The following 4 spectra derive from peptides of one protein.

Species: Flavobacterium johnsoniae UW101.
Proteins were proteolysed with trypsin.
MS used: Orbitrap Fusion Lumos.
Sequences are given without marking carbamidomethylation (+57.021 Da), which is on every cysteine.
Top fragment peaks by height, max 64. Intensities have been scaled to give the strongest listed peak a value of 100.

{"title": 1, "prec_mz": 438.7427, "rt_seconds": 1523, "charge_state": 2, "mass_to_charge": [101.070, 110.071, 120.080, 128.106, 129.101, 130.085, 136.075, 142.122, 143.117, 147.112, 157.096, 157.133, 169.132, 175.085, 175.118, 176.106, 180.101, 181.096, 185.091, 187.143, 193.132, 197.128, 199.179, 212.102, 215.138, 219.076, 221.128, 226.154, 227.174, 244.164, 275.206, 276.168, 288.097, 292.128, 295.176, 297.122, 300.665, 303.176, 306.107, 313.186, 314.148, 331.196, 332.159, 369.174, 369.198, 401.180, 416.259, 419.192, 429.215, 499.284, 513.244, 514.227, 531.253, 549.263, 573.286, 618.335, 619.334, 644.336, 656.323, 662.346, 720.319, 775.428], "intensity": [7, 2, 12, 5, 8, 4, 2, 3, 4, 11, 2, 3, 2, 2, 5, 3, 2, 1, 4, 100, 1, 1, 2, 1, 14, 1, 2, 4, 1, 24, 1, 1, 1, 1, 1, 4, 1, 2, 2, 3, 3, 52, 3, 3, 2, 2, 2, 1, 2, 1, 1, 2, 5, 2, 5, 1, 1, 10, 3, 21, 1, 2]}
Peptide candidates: {"TILW[Dioxidation]SPK": "probable"}
Fragment ions:
* 129.101 = y1-H2O
* 130.085 = y1-NH3
* 147.112 = y1
* 157.096 = internal SP-CO
* 185.091 = internal SP
* 187.143 = a2
* 197.128 = b2-H2O
* 199.179 = internal IL-CO
* 215.138 = b2
* 226.154 = y2-H2O
* 227.174 = internal IL
* 244.164 = y2
* 288.097 = internal W[Dioxidation]S-H2O
* 306.107 = internal W[Dioxidation]S
* 313.186 = y3-H2O
* 331.196 = y3
* 332.159 = internal LW[Dioxidation]
* 401.180 = internal LW[Dioxidation]S-H2O
* 419.192 = internal LW[Dioxidation]S
* 531.253 = y4-H2O
* 549.263 = y4
* 644.336 = y5-H2O
* 662.346 = y5
* 775.428 = y6

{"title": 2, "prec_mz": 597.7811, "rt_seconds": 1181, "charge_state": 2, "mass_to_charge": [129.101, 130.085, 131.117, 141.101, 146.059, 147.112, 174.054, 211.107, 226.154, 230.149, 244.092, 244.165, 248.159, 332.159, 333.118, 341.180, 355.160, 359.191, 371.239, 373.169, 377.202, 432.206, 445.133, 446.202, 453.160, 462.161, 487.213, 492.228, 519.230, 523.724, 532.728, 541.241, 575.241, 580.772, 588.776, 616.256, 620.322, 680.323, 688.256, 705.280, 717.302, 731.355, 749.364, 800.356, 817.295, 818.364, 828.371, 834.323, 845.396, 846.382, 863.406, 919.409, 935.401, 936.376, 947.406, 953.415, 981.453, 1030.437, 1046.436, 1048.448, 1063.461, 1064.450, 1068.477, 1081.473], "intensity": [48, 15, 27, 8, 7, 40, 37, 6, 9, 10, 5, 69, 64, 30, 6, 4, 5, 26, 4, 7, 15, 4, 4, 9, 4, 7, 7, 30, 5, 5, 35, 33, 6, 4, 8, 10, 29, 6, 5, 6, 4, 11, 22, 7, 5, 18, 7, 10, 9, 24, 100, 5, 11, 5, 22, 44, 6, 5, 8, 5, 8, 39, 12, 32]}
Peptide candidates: {"IW[Dioxidation]NEKDETK": "probable"}
Fragment ions:
* 129.101 = y1-H2O
* 130.085 = y1-NH3
* 147.112 = y1
* 230.149 = y2-H2O
* 244.092 = internal NE
* 248.159 = y2
* 332.159 = b2
* 333.118 = internal W[Dioxidation]N
* 355.160 = internal EKD-H2O
* 359.191 = y3-H2O
* 373.169 = internal EKD
* 377.202 = y3
* 432.206 = y7^2
* 446.202 = b3
* 462.161 = internal W[Dioxidation]NE
* 487.213 = internal NEKD
* 492.228 = y4
* 532.728 = y8-NH3^2
* 541.241 = y8^2
* 575.241 = b4
* 588.776 = p-H2O^2
* 620.322 = y5
* 731.355 = y6-H2O
* 749.364 = y6
* 800.356 = b6-H2O
* 818.364 = b6
* 845.396 = y7-H2O
* 846.382 = y7-NH3
* 863.406 = y7
* 919.409 = a7
* 947.406 = b7
* 1030.437 = b8-H2O
* 1048.448 = b8
* 1063.461 = y8-H2O
* 1064.450 = y8-NH3
* 1081.473 = y8

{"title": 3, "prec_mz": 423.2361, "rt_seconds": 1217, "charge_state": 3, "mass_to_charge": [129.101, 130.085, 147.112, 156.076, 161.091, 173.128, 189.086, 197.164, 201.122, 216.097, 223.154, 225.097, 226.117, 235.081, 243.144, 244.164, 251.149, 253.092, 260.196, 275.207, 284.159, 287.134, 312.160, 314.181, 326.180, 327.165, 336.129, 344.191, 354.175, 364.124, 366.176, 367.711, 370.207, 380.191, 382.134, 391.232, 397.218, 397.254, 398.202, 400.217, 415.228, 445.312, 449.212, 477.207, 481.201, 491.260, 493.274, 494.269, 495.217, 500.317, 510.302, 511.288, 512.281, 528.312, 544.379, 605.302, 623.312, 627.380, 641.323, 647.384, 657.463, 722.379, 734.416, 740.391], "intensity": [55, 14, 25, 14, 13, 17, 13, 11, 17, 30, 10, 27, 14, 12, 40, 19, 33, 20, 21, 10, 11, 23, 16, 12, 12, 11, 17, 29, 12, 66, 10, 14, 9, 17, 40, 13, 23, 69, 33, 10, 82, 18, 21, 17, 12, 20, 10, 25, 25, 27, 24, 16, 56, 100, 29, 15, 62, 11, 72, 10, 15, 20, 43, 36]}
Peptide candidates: {"KNTAIVEN[Deamidated]HLK": "confident"}
Fragment ions:
* 129.101 = y1-H2O
* 130.085 = y1-NH3
* 147.112 = y1
* 216.097 = internal NT
* 223.154 = internal HL-CO
* 225.097 = internal N[Deamidated]H-CO
* 226.117 = b2-NH3
* 243.144 = b2
* 251.149 = internal HL
* 253.092 = internal N[Deamidated]H
* 260.196 = y2
* 287.134 = internal NTA
* 312.160 = y5-H2O^2
* 326.180 = b3-H2O
* 327.165 = b3-NH3
* 344.191 = b3
* 364.124 = internal EN[Deamidated]H-H2O
* 366.176 = internal N[Deamidated]HL
* 382.134 = internal EN[Deamidated]H
* 397.218 = b4-H2O
* 397.254 = y3
* 398.202 = b4-NH3
* 400.217 = internal NTAI
* 415.228 = b4
* 481.201 = internal VEN[Deamidated]H
* 494.269 = y4-H2O
* 495.217 = internal EN[Deamidated]HL
* 500.317 = a5
* 510.302 = b5-H2O
* 511.288 = b5-NH3
* 512.281 = y4
* 528.312 = b5
* 623.312 = y5-H2O
* 627.380 = b6
* 641.323 = y5
* 722.379 = y6-H2O
* 740.391 = y6

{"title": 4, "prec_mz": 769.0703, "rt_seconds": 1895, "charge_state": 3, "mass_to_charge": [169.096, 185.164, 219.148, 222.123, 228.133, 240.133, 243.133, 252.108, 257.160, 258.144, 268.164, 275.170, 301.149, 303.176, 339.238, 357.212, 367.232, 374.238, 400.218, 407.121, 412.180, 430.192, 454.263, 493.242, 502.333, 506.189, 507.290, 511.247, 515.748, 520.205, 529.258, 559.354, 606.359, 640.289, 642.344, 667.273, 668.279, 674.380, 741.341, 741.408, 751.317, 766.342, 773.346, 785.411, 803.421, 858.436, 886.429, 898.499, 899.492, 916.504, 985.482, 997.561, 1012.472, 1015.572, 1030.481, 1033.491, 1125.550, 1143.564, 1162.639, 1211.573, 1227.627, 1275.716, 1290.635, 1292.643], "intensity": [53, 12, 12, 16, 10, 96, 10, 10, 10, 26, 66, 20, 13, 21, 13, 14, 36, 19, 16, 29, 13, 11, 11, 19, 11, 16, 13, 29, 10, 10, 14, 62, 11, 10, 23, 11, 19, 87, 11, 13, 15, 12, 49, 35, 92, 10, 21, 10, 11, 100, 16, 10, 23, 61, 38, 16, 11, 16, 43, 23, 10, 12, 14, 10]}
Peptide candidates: {"EKPAVVSGM[Oxidation]DLFVIEN[Deamidated]GKVQK": "confident"}
Fragment ions:
* 169.096 = b3-H2O^2
* 228.133 = internal VQ
* 240.133 = b2-H2O
* 243.133 = internal IE
* 257.160 = y2-H2O
* 258.144 = b2
* 268.164 = internal PAV
* 275.170 = y2
* 301.149 = internal N[Deamidated]GK
* 357.212 = y3-NH3
* 367.232 = internal PAVV
* 374.238 = y3
* 400.218 = internal N[Deamidated]GKV
* 407.121 = internal SGM[Oxidation]D
* 430.192 = internal EN[Deamidated]GK
* 454.263 = internal PAVVS
* 502.333 = y4
* 507.290 = b5-H2O
* 515.748 = b10^2
* 559.354 = y5
* 606.359 = b6-H2O
* 674.380 = y6
* 785.411 = y7-H2O
* 803.421 = y7
* 898.499 = y8-H2O
* 916.504 = y8
* 997.561 = y9-H2O
* 1012.472 = b10-H2O
* 1015.572 = y9
* 1030.481 = b10
* 1125.550 = b11-H2O
* 1143.564 = b11
* 1162.639 = y10
* 1275.716 = y11
* 1290.635 = b12

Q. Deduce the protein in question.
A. Glyoxalase/bleomycin resistance protein/dioxygenase (Fjoh_3191, A5FF04).

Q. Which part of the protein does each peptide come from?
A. TILWSPK (199-205), KNTAIVENHLK (221-231), IWNEKDETK (232-240), EKPAVVSGMDLFVIENGKVQK (306-326).

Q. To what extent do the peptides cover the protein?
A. Of 334 residues, they cover 48 (14%).